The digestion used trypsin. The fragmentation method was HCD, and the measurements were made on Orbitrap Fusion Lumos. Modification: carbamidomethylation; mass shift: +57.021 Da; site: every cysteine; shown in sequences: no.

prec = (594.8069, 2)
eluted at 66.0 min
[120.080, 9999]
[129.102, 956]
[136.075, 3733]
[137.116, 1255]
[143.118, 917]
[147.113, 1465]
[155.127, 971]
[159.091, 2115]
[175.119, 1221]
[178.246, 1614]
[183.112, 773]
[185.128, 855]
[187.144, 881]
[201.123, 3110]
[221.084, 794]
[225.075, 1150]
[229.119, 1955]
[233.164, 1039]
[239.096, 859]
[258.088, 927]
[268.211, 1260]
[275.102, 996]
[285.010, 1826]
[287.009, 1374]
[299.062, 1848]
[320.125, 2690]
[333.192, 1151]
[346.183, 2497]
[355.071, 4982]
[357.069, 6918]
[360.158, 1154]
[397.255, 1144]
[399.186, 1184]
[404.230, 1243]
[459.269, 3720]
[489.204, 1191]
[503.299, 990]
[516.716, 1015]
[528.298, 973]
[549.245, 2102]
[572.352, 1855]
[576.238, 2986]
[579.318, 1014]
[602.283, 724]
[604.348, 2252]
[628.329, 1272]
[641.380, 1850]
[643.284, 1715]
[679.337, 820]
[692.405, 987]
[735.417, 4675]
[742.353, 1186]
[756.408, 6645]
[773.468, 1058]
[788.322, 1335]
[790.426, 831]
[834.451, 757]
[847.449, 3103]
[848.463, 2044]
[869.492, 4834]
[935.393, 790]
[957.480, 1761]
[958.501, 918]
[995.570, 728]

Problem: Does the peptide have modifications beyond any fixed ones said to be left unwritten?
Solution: The answer is yes: a heavy SILAC label on K10.

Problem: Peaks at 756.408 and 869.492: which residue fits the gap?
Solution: The gap is 113.084, which matches leucine or isoleucine (L/I), residue mass 113.084.

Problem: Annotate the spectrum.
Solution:
155.127: y1
268.211: y2
397.255: y3
528.298: y4
641.380: y5
756.408: y6
869.492: y7
320.125: b3
137.116: y1-H2O
360.158: int DLM
489.204: int DLME
120.080: imm F

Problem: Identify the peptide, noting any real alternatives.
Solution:
1) DGFIDLMELK[Label:13C(6)15N(2)] (very high, 99%)

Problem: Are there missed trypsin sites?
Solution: There are none.

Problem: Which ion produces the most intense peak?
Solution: The signal at m/z 120.080 is annotated imm F: the immonium ion of phenylalanine.

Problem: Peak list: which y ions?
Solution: y1, y2, y3, y4, y5, y6 and y7.

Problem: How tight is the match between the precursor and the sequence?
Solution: The calculated m/z comes out at 594.8067, for an error of +0.4 ppm.